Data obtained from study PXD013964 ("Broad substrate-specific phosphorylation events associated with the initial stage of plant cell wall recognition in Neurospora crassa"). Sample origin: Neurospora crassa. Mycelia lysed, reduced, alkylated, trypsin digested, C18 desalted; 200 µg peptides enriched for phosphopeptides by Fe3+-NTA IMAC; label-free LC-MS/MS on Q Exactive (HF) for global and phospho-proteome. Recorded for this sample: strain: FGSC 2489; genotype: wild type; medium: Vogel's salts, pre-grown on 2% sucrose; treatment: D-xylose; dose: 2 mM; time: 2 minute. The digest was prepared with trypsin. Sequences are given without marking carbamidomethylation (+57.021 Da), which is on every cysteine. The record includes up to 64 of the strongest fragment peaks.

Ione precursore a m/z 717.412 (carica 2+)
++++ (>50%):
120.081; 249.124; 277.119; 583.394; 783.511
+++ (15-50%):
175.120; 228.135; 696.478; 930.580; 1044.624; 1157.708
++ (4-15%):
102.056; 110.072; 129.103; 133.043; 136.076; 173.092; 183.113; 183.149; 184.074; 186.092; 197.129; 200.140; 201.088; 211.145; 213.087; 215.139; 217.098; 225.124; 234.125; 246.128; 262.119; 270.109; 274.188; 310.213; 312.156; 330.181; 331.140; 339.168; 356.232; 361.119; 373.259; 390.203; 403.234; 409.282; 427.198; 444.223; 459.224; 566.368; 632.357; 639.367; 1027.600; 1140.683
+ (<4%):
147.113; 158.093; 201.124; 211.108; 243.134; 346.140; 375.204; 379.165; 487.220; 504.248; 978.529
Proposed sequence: FELNFSLPLVVR
How sure: 0.99
Modified residues: none | Formula: C69H108N16O17 | Calculated monoisotopic mass: 1432.8078 Da | Explained intensity: 81% | Cleavages seen: 9 of 11 | Stretches of unproven order: F1-E2, P8-L9
Marked peaks:
y1 +R	175.12
y2 +V	274.19
y3 +V	373.26
y5 +PL	583.39
y6 +L	696.48
y7 +S	783.51
y8 +F	930.58
y9 +N	1044.62
y10 +L	1157.71
b2 +FE	277.12
b3 +L	390.20
b4 +N	504.25
y1-NH3	158.09
y3-NH3	356.23
y5-NH3	566.37
y9-NH3	1027.60
y10-NH3	1140.68
b4-NH3	487.22
a2	249.12
int SL-H2O	183.11
int LP-CO	183.15
int LN-CO	200.14
int SL	201.12
int LP	211.15
int EL-CO	215.14
int EL-H2O	225.12
int LN	228.14
int NF-CO	234.13
int EL	243.13
int NF	262.12
int PLV	310.21
int LNF	375.20
int PLVV	409.28
imm. E	102.06
imm. F	120.08